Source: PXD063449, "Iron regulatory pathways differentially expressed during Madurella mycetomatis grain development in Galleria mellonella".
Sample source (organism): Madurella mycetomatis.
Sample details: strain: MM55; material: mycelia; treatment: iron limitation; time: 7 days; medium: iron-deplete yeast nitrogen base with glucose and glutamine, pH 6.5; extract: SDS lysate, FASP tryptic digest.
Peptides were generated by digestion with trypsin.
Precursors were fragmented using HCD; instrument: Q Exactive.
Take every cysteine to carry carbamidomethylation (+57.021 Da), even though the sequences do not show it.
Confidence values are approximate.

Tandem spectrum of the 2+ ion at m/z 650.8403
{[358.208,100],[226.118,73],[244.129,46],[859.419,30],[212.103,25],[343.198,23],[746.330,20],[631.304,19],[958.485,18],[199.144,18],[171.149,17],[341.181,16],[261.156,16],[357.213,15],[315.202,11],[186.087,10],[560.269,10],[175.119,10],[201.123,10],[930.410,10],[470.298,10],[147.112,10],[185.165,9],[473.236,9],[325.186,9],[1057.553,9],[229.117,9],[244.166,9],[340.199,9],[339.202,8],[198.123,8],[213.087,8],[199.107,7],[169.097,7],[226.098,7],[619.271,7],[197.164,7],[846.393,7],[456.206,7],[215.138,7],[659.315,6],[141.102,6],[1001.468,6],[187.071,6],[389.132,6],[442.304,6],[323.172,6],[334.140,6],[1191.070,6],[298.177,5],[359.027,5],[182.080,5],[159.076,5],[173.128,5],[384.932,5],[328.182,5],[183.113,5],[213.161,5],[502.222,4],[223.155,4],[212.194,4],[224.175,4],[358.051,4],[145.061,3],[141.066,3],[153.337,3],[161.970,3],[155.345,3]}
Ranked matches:
1. GSVVVIDASDPNK (confidence 0.99)
Mods: none
Chemical formula: C55H93N15O21
Mass error: -0.8 ppm
Bond coverage: 11 of 12
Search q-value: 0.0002
Source protein: Eukaryotic translation initiation factor 3 subunit J (HCR1, A0A175WCU8)
Residues whose order the peaks leave open: G1-S2
Matched peaks: 141.066 internal-AS-H2O, 145.061 b2, 147.112 y1, 159.076 internal-AS, 171.149 internal-VV-CO, 185.165 internal-VI-CO, 187.071 internal-DA, 199.144 internal-VV, 201.123 internal-ID-CO, 212.103 internal-PN, 213.087 internal-DP, 213.161 internal-VI, 226.118 b3-H2O, 229.117 internal-ID, 244.129 b3, 261.156 y2, 315.202 a4, 325.186 b4-H2O, 340.199 y3-H2O, 341.181 y3-NH3, 343.198 b4, 358.208 y3, 389.132 internal-DASD, 456.206 y4-NH3, 473.236 y4, 560.269 y5, 631.304 y6, 746.330 y7, 859.419 y8, 958.485 y9, 1057.553 y10